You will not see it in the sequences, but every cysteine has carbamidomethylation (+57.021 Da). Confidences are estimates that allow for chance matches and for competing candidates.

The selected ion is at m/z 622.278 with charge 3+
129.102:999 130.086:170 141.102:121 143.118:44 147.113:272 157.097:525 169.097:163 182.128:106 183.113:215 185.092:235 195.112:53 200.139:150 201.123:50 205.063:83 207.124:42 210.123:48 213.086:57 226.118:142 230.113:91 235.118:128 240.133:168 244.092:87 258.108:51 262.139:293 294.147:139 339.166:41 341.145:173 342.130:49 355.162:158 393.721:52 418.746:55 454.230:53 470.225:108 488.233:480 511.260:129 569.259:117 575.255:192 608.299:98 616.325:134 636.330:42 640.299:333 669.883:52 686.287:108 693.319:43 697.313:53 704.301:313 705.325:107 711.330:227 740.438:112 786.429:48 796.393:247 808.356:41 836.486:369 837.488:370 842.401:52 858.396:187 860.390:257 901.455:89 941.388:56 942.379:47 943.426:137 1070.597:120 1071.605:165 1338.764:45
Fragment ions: y1-H2O = 129.102, y1-NH3 = 130.086, a2 = 141.102, y1 = 147.113, b2 = 169.097, y2 = 294.147, internal-PQE = 355.162, internal-PQEV = 454.230, y4 = 488.233, y5-CH4SO = 511.260, internal-PQEVD = 569.259, y5 = 575.255, b6 = 640.299, y6-H2O = 686.287, b7-H2O = 693.319, y6 = 704.301, b7 = 711.330, y8-CH4SO = 796.393, b8 = 858.396, y8 = 860.390, y9-CH4SO = 943.426
Suggested sequence: APQEVDAFM(+15.99)GVESGHM(+15.99)K
Probability correct: 99%
Modifications: oxidation on M9 and oxidation on M16 | Chemical formula: C78H121N21O28S2 | Intensity explained: 49% | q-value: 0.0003 | Residues the ladder does not order: A1-P2, Q3-D6, G10-V11, G14-H15

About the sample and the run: Species in the dataset: Macaca mulatta and Rattus norvegicus. Sample details: material: dorsolateral prefrontal cortex; time: 19.5 years of age; age group: aged, low tau phosphorylation; extract: heat-stable fraction, total lysate (unenriched). Enzymatic digestion was performed using trypsin. The instrument used was Q Exactive.